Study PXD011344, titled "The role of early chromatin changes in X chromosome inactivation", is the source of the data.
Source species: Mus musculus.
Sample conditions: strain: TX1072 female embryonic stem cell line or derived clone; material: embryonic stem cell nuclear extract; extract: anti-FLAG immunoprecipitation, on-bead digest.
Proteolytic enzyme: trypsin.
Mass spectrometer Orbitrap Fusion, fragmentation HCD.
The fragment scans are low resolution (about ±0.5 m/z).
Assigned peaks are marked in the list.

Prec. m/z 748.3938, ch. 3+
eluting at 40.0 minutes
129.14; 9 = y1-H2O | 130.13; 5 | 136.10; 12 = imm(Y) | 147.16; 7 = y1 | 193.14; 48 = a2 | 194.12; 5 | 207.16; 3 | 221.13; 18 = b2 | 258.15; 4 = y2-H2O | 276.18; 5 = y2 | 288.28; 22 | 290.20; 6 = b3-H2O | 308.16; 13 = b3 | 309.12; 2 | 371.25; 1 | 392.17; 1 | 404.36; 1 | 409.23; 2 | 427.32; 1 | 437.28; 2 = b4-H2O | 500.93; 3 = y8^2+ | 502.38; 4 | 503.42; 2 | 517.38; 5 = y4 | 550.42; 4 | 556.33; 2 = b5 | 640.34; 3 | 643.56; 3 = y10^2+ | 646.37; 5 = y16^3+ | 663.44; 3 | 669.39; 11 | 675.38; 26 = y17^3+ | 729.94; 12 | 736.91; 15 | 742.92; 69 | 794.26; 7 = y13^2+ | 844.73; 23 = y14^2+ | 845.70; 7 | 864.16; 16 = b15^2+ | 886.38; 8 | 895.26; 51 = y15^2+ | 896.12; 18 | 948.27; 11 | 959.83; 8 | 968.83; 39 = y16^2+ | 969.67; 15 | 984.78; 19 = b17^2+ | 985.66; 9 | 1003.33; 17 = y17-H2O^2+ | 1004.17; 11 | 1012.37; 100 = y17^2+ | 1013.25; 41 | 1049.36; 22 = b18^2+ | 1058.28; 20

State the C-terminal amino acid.
Residue: lysine (K).

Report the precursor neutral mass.
Neutral mass = 3 × (m/z − 1.00728) = 2242.160 Da.

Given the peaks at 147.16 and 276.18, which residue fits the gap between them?
A gap of 129.02 fits glutamate (E), residue mass 129.04.

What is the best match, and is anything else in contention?
1. GYSFTTTAEREIVRDIKEK	near certain, 99%